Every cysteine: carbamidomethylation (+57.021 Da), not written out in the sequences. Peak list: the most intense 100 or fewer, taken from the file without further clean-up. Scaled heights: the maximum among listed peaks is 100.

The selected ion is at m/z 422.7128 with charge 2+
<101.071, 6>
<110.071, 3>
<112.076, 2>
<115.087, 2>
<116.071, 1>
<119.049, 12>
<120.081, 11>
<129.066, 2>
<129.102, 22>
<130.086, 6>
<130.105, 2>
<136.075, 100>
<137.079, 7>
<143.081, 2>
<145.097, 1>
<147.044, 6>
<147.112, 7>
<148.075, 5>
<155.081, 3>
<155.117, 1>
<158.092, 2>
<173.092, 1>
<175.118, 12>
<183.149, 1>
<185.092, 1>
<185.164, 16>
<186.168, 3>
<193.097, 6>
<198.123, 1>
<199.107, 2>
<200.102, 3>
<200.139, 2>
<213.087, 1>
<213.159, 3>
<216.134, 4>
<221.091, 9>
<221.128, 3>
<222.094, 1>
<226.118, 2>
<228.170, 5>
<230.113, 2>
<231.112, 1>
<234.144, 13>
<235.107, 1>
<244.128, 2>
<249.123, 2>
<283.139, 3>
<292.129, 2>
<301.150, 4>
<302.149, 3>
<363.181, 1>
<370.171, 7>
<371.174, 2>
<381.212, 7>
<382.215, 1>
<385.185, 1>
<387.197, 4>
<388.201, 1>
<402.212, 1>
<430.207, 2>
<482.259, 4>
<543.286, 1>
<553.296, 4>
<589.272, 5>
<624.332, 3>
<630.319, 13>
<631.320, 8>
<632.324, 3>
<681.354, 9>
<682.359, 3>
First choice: YGAATFSK 99%
Modified residues: none; Elemental formula: C39H57N9O12; Calculated mass: 843.4127 Da; Precursor error: -1.9 ppm; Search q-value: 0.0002; Order not fixed by the main ion series: none
Peaks accounted for: {"147.112": "y1 +K", "234.144": "y2 +S", "381.212": "y3 +F", "482.259": "y4 +T", "553.296": "y5 +A", "624.332": "y6 +A", "681.354": "y7 +G", "221.091": "b2 +YG", "292.129": "b3 +A", "129.102": "y1-H2O", "130.086": "y1-NH3", "216.134": "y2-H2O", "193.097": "a2", "101.071": "int. GA-CO", "115.087": "int. AA-CO", "129.066": "int. GA", "143.081": "int. AA", "145.097": "int. AT-CO", "155.081": "int. AT-H2O", "173.092": "int. AT", "200.102": "int. GAA", "221.128": "int. TF-CO", "226.118": "int. AAT-H2O", "231.112": "int. TF-H2O", "235.107": "int. FS", "244.128": "int. AAT", "249.123": "int. TF", "301.150": "int. GAAT", "120.081": "imm. F", "136.075": "imm. Y", "130.105": "y1-H2O isotope", "137.079": "imm. Y isotope", "222.094": "b2 isotope", "382.215": "y3 isotope", "682.359": "y7 isotope"}

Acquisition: Taxon: Rattus norvegicus. The sample: method: nanoLC-MS/MS, data-dependent acquisition, label-free. The sample was digested using trypsin.